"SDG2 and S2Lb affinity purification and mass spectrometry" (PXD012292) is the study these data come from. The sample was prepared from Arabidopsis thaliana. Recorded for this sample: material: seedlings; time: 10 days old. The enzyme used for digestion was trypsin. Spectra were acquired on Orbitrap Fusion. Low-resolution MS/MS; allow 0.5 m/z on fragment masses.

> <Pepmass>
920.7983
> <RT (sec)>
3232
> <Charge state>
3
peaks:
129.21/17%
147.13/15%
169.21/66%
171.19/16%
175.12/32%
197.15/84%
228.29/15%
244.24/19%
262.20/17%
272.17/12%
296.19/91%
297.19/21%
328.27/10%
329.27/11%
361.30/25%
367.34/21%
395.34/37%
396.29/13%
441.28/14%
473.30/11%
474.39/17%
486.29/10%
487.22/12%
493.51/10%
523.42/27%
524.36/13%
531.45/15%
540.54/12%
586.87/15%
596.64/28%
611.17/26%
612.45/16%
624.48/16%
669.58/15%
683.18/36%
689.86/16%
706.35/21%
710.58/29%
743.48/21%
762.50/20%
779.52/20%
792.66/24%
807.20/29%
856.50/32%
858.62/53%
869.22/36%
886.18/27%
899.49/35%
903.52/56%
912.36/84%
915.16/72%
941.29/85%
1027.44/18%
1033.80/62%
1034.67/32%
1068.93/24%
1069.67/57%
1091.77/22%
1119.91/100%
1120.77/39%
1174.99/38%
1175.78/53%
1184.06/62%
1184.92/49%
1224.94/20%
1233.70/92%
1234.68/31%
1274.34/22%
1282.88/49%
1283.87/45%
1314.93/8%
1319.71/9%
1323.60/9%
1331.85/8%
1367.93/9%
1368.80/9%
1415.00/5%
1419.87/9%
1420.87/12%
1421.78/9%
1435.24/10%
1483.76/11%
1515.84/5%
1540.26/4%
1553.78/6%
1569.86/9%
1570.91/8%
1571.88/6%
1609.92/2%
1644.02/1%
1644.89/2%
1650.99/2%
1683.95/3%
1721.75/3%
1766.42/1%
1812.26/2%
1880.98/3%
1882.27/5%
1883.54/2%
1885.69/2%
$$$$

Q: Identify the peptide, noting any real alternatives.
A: PVVVQTAANPTISDQEQQQDHLWR, firm, 99%

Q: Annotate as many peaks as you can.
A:
m/z 169.21: a2
m/z 175.12: y1
m/z 197.15: b2
m/z 262.20: b5 2+
m/z 296.19: b3
m/z 361.30: y2
m/z 367.34: a4
m/z 395.34: b4
m/z 396.29: b4 M+1
m/z 474.39: y3
m/z 523.42: b5
m/z 596.64: b12 2+
m/z 611.17: y4
m/z 624.48: b6
m/z 915.16: precursor-H2O 3+
m/z 941.29: y15 2+
m/z 1033.80: y17 2+
m/z 1068.93: y18 2+
m/z 1119.91: y19 2+
m/z 1282.88: y22 2+
m/z 1569.86: y12
m/z 1570.91: y12 M+1
m/z 1650.99: b16
m/z 1880.98: y15

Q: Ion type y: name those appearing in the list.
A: y1, y2, y3, y4, y12, y15, y17, y18, y19 and y22.